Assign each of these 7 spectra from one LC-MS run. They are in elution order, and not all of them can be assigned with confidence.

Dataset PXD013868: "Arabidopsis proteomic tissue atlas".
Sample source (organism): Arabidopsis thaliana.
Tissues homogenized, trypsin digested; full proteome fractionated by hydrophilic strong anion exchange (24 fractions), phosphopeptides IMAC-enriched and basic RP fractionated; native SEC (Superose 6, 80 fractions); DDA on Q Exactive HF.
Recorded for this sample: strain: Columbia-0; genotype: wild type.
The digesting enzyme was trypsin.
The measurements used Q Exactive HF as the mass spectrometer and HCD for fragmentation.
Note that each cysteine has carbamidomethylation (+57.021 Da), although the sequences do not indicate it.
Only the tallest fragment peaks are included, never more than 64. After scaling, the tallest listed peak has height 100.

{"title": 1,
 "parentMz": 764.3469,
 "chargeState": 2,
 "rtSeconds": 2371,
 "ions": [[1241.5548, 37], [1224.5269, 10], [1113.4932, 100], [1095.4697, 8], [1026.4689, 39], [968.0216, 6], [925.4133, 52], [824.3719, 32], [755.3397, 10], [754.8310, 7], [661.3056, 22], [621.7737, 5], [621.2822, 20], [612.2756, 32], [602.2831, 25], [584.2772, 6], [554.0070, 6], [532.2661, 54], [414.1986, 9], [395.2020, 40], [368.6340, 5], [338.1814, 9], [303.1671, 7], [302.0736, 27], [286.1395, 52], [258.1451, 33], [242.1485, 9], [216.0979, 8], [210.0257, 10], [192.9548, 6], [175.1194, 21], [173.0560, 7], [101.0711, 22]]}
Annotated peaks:
immonium Q	101.0711
b2	173.0560
y1	175.1194
internal QS	216.0979
internal IQ	242.1485
a3	258.1451
b3	286.1395
y2	338.1814
y3	395.2020
b4	414.1986
y4	532.2661
b6-H2O	584.2772
b6	602.2831
y10-H2O 2+	612.2756
y10 2+	621.2822
y5	661.3056
precursor-H2O 2+	754.8310
precursor-NH3 2+	755.3397
y6	824.3719
y7	925.4133
y8	1026.4689
y9-H2O	1095.4697
y9	1113.4932
y10-NH3	1224.5269
y10	1241.5548
Candidate sequences: {"DGIQSTTYEHGYR picked at isotope +1": "confident, 99%"}
Mods: none

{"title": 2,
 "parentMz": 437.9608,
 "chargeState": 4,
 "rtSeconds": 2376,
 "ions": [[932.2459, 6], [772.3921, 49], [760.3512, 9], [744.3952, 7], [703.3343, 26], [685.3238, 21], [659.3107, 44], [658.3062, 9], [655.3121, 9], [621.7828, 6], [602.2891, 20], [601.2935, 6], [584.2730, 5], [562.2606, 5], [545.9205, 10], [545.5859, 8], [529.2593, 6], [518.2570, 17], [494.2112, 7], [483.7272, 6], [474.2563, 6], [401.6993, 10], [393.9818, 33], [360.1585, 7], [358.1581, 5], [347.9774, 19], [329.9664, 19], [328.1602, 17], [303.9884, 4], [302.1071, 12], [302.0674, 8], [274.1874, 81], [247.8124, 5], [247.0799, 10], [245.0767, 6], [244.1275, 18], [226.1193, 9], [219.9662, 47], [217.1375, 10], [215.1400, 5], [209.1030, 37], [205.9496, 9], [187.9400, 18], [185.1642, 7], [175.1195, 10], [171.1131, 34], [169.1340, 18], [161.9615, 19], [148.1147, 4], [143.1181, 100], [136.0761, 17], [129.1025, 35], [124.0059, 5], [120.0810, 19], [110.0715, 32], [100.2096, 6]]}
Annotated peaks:
immonium H	110.0715
immonium F	120.0810
immonium Y	136.0761
y1	175.1195
a2	217.1375
y2	274.1874
y5 2+	328.1602
b3	360.1585
y6 2+	401.6993
y4	518.2570
y13 3+	545.5859
y13 3+ isotope	545.9205
y9 2+	562.2606
y10-H2O 2+	621.7828
y5	655.3121
Candidate sequences: {"IMDKHSAYFHEDVR picked at isotope +1": "confident, 99%"}
Mods: none

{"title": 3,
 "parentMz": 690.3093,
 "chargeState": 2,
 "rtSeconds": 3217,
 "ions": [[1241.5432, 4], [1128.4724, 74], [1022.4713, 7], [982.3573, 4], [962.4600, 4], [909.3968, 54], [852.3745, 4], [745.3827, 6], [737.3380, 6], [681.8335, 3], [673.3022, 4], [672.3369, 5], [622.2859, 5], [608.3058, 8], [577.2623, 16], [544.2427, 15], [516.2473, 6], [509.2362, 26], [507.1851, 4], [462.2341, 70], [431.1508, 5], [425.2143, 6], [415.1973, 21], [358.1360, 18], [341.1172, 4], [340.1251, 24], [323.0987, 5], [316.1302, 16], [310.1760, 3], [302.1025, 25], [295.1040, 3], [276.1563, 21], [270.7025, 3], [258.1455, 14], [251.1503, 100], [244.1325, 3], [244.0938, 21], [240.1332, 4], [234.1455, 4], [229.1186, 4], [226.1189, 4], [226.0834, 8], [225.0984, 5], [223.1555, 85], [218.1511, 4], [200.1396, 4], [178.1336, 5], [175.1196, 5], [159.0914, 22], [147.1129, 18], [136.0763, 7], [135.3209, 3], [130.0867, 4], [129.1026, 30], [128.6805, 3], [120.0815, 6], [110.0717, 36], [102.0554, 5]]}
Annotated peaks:
a1	102.0554
y1-H2O	129.1026
y1-NH3	130.0867
y1	147.1129
immonium W	159.0914
b2-H2O	226.0834
y2	234.1455
b2	244.0938
b3-H2O	340.1251
b3	358.1360
y4	509.2362
y5	608.3058
y7	852.3745
y8	909.3968
y9	1022.4713
Candidate sequences: {"ENNIGDEVGW(+31.99)SK": "fairly confident, 90%"}
Mods: dioxidation on W10

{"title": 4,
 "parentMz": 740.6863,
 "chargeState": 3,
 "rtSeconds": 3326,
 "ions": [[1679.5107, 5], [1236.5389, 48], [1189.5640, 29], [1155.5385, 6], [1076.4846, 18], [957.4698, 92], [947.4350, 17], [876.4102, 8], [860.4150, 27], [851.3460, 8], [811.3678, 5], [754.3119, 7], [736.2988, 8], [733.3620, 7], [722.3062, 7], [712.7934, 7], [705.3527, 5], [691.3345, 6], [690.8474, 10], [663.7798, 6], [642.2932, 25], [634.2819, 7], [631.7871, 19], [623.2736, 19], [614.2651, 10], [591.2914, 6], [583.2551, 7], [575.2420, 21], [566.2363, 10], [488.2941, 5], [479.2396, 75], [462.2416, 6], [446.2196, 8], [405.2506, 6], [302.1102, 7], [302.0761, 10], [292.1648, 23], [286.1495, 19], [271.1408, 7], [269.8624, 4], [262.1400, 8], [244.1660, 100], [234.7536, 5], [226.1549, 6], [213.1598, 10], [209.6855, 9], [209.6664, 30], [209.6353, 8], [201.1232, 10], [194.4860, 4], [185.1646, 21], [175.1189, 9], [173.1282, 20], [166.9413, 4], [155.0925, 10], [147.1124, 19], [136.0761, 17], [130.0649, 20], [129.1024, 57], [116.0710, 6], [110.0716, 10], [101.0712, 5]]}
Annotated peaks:
immonium H	110.0716
y1-H2O	129.1024
y1	147.1124
y2	262.1400
y8 2+	479.2396
b10-H2O 2+	566.2363
b10 2+	575.2420
internal PPCDI	583.2551
b11-NH3 2+	623.2736
b11 2+	631.7871
y13 2+	733.3620
b6-H2O	736.2988
b6	754.3119
b7	851.3460
y7	860.4150
y8	957.4698
Candidate sequences: {"EEHKDDPPSNLPPCDIIDK picked at isotope +1": "fairly confident, 90%"}
Mods: only the fixed ones

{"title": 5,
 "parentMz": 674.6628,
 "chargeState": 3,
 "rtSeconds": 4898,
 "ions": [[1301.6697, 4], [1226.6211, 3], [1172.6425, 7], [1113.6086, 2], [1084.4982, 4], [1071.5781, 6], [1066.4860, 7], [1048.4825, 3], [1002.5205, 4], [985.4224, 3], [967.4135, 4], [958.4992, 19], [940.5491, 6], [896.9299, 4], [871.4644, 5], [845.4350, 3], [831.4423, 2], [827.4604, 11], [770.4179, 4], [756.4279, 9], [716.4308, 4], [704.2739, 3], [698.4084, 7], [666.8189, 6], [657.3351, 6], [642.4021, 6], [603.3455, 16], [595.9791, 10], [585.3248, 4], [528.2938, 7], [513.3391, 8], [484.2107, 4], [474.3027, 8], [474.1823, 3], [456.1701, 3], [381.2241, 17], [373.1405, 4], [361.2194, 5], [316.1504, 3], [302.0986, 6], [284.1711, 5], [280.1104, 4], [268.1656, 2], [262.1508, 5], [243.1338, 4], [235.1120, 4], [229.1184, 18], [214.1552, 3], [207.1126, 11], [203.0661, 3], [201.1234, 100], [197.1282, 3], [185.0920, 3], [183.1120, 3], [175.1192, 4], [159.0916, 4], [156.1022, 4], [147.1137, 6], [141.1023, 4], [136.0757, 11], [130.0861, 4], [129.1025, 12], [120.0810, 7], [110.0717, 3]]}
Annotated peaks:
immonium H	110.0717
immonium F	120.0810
y1-H2O	129.1025
y1-NH3	130.0861
y1	147.1137
a2	201.1234
internal SD	203.0661
b2	229.1184
internal LE	243.1338
y2	284.1711
b3	316.1504
y3	381.2241
y4	528.2938
y5	657.3351
y6	770.4179
y7	871.4644
y16 2+	896.9299
y8	958.4992
y9	1071.5781
y10	1172.6425
y11	1301.6697
Candidate sequences: {"DISDSTTETISTLEFPHK picked at isotope +1": "confident, 99%"}
Mods: none

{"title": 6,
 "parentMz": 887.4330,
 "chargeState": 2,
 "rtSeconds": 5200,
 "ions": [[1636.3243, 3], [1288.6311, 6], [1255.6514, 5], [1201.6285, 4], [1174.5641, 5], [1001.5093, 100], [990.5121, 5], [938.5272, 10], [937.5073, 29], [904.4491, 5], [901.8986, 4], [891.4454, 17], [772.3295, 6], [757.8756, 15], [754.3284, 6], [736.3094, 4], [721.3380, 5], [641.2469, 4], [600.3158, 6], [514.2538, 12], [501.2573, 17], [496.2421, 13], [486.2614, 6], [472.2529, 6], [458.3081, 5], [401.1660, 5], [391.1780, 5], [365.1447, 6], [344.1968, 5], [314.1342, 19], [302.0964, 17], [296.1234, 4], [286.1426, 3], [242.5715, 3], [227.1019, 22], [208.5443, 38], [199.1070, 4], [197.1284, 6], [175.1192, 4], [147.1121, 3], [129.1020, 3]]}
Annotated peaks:
y1	175.1192
internal PES-H2O	296.1234
internal PES	314.1342
internal PESS	401.1660
y4	458.3081
y9 2+	501.2573
internal PESSL	514.2538
b6-H2O	641.2469
b7-H2O	754.3284
y14 2+	757.8756
b7	772.3295
y8	904.4491
y9-CH4SO	937.5073
y9	1001.5093
y11	1201.6285
y12	1288.6311
Candidate sequences: {"EEPESSLPPSM(+15.99)DGLLR picked at isotope +1": "leaning, 80%", "other": "doubtful, 20%"}

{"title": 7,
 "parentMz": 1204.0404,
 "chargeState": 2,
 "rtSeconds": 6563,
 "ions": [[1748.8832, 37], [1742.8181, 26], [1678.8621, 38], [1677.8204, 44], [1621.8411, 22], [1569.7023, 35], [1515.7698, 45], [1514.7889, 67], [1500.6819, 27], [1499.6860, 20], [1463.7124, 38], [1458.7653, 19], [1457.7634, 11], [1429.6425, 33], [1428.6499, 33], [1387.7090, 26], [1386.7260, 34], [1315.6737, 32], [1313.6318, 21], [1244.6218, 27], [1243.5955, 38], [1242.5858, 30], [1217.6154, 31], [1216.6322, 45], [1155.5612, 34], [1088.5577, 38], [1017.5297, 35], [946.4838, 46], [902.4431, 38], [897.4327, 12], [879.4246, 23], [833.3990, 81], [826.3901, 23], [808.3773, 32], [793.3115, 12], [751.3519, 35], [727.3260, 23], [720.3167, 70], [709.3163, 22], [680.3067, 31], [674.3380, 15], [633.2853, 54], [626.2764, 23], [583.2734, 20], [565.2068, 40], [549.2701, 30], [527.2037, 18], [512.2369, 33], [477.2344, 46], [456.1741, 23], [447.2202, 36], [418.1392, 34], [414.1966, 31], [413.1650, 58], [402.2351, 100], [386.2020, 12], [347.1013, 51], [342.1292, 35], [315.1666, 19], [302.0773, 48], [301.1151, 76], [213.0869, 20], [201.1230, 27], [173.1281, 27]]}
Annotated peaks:
y2-NH3	201.1230
b3	347.1013
y4	402.2351
b4	418.1392
internal AFVE	447.2202
y5	549.2701
b5	565.2068
y6	680.3067
y7	751.3519
b7	793.3115
y11	1155.5612
y12	1242.5858
y12 isotope	1243.5955
y13	1313.6318
y14	1428.6499
y14 isotope	1429.6425
y15	1499.6860
y15 isotope	1500.6819
y17-CH4SO	1677.8204
Candidate sequences: {"ACDAFVELADASGYALAMM(+15.99)PSAK picked at isotope +2": "fairly confident, 95%"}
Mods: oxidation on M19